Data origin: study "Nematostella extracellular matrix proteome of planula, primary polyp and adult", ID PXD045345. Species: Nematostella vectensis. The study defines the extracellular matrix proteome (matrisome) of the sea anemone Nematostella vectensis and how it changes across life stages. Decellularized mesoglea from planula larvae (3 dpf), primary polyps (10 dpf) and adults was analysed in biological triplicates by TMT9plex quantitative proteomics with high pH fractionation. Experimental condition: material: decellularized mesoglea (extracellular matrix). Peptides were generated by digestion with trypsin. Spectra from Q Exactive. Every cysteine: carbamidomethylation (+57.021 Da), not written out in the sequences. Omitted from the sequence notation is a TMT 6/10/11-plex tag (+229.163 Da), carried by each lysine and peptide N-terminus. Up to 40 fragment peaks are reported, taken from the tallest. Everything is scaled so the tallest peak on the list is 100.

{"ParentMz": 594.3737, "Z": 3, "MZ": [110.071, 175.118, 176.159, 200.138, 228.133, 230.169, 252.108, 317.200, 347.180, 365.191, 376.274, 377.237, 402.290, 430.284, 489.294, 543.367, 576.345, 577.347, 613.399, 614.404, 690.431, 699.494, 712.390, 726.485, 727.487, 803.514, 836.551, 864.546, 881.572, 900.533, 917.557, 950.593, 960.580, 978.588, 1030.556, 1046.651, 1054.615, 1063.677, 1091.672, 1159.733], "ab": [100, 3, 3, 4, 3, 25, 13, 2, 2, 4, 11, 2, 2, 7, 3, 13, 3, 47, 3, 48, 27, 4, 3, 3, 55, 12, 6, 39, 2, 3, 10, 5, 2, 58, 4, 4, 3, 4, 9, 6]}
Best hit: SIIALHNLISNK
Match confidence: 0.99
Molecular formula: C75[13C]8H143N19[15N]2O21 | Calculated mass: 1780.0976 Da | Intensity explained: 93% | Backbone bonds with an ion: 10 of 11 | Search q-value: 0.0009 | Protein match: 26S proteasome non-ATPase regulatory subunit 7 (NEMVEDRAFT_v1g161920, A7RRK5) | Residues: 270-281 | Observed mass: 1780.099 Da | Residues whose order the peaks leave open: S10-N11
Peak annotations: 376.274 (y1) | 577.347 (y3) | 690.431 (y4) | 803.514 (y5) | 917.557 (y6) | 1054.615 (y7) | 317.200 (b1) | 430.284 (b2) | 543.367 (b3) | 614.404 (b4) | 727.487 (b5) | 864.546 (b6) | 978.588 (b7) | 1091.672 (b8) | 900.533 (y6-NH3) | 960.580 (b7-H2O) | 402.290 (a2) | 699.494 (a5) | 836.551 (a6) | 950.593 (a7) | 1063.677 (a8) | 200.138 (internal NL-CO) | 228.133 (internal NL) | 252.108 (internal HN) | 365.191 (internal LHN) | 110.071 (H immonium) | 230.169 (intact tag)